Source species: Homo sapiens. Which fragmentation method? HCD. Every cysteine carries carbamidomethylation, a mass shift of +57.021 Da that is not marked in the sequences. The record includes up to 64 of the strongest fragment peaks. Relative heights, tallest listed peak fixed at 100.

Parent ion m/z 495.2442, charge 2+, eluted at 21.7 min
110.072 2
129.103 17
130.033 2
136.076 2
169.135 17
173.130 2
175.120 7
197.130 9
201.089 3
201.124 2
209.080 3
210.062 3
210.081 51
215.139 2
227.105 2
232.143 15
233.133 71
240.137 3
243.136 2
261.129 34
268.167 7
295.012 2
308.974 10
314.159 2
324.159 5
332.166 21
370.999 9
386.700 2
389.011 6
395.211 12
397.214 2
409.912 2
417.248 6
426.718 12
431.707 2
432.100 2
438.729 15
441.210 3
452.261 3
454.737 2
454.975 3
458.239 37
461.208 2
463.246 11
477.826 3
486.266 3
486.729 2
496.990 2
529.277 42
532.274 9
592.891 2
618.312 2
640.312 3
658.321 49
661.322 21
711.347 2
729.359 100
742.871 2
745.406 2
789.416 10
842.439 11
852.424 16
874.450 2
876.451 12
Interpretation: M(+15.99)LAEAPEGR 99%
Calculated mass: 988.4648 Da; Precursor mass error: +9.2 ppm; Cleavages seen: 7 of 8; Protein: Radial spoke head 14 homolog (RSPH14, Q9UHP6); Residues: 298-306; Organism: Homo sapiens; Residues whose order the peaks leave open: P6-E7
Peak labels: {"729.36": "y7", "233.13": "a2", "658.32": "y6", "529.28": "y5", "458.24": "y4", "261.13": "b2", "332.17": "b3", "232.14": "y2", "463.25": "precursor-64^2", "842.44": "y8", "197.13": "b2-64", "175.12": "y1", "268.17": "b3-64", "441.21": "y4-17", "640.31": "y6-18", "201.09": "AE internal", "461.21": "b4", "397.21": "b4-64", "227.11": "PE internal", "711.35": "y7-18", "486.73": "precursor-17^2", "314.16": "b3-18"}